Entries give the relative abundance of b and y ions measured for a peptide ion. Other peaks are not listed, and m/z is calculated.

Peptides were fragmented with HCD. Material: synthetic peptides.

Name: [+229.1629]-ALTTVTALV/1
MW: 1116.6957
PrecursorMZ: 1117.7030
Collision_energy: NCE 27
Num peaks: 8
301.207 11 b1
414.291 21 b2
515.339 22 b3
616.387 39 b4
715.455 86 b5
816.503 63 b6
887.540 89 b7
1000.624 100 b8

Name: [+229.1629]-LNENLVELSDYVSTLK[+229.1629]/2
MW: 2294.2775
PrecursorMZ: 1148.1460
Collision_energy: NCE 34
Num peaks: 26
343.254 46 b1
376.276 100 y1
457.297 27 b2
489.360 35 y2
586.340 36 b3
590.407 28 y3
677.440 59 y4
700.383 42 b4
776.508 15 y5
813.467 47 b5
912.535 42 b6
939.571 36 y6
1041.578 36 b7
1054.598 9 y7
1141.630 22 y8
1154.662 17 b8
1241.694 5 b9
1254.714 13 y9
1356.721 17 b10
1383.757 17 y10
1482.825 7 y11
1519.784 4 b11
1595.909 2 y12
1618.853 4 b12
1709.952 2 y13
1953.038 1 y15

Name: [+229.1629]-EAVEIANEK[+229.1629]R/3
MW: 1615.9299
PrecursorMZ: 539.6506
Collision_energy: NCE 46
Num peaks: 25
175.119 48 y1
266.692 21 y2++
331.213 21 y3++
359.213 38 b1
388.235 2 y4++
423.753 3 y5++
430.250 70 b2
480.295 12 y6++
529.318 61 b3
532.377 9 y2
544.817 4 y7++
594.351 4 y8++
629.869 9 y9++
658.361 100 b4
661.419 2 y3
771.445 18 b5
775.462 4 y4
842.482 10 b6
846.500 11 y5
956.525 5 b7
959.584 9 y6
1085.568 5 b8
1088.626 10 y7
1187.695 3 y8
1258.732 3 y9

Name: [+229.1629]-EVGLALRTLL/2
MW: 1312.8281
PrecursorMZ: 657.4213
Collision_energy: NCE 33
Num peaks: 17
132.102 3 y1
245.186 18 y2
346.234 4 y3
359.213 96 b1
458.281 39 b2
484.808 88 b7++
502.335 9 y4
515.303 16 b3
591.874 100 b9++
615.419 12 y5
628.387 39 b4
686.456 16 y6
699.424 70 b5
799.540 7 y7
812.508 31 b6
856.561 52 y8
955.630 59 y9

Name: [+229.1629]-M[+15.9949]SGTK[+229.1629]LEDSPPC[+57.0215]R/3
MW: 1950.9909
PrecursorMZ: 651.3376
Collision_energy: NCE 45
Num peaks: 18
175.119 27 y1
335.150 3 y2
377.206 2 b1
432.202 6 y3
487.224 1 y8++
490.286 3 b5++
529.255 27 y4
546.828 1 b6++
611.349 1 b7++
616.287 100 y5
665.853 7 y9++
668.863 3 b8++
712.379 1 b9++
731.314 7 y6
744.888 10 y11++
788.404 6 y12++
860.357 4 y7
973.441 5 y8

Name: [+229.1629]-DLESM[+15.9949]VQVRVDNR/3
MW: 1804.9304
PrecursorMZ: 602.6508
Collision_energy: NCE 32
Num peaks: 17
175.119 9 y1
289.162 100 y2
345.197 5 b1
404.189 1 y3
458.281 3 b2
493.281 1 y8++
503.257 3 y4
587.324 9 b3
610.314 2 y10++
652.348 1 b9++
674.356 5 b4
731.378 3 y12++
759.395 61 b11++
816.417 4 b12++
821.391 5 b5
920.460 2 b6
1048.518 1 b7